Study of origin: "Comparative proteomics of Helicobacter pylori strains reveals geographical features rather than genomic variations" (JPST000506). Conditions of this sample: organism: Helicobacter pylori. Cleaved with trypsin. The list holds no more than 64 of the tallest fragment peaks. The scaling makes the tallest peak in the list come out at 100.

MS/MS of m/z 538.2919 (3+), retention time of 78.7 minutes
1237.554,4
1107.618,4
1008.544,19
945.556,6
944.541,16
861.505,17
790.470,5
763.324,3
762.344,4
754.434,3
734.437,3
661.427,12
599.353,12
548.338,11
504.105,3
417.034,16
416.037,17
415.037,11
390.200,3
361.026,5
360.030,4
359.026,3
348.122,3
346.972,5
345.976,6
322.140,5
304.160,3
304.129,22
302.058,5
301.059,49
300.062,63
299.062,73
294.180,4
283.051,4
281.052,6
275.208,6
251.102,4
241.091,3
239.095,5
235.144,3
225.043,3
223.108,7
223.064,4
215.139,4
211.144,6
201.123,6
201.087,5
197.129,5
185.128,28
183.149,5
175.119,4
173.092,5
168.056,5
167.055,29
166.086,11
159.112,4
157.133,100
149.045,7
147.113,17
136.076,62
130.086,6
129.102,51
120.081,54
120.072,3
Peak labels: 157.133 = a2, 136.076 = Imm-Y, 129.102 = y1-H2O, 185.128 = b2, 304.129 = int(ASY-H2O), 1008.544 = y9, 147.113 = y1, 861.505 = y8, 944.541 = y9-CH4SO, 661.427 = y6, 548.338 = y5, 275.208 = y2, 130.086 = y1-NH3, 322.140 = int(ASY), 790.470 = y7, 1107.618 = y10, 348.122 = int(M[Oxidation]AE)
Proposed sequence: AIASYVM[Oxidation]AEISSVKK
Reliability: 50%
Alternative assignments: AIASYVM[Oxidation]AELSSVKK (prob. 50%)
The I/L forms fit the peaks equally well.
Precursor neutral mass: 1611.854 Da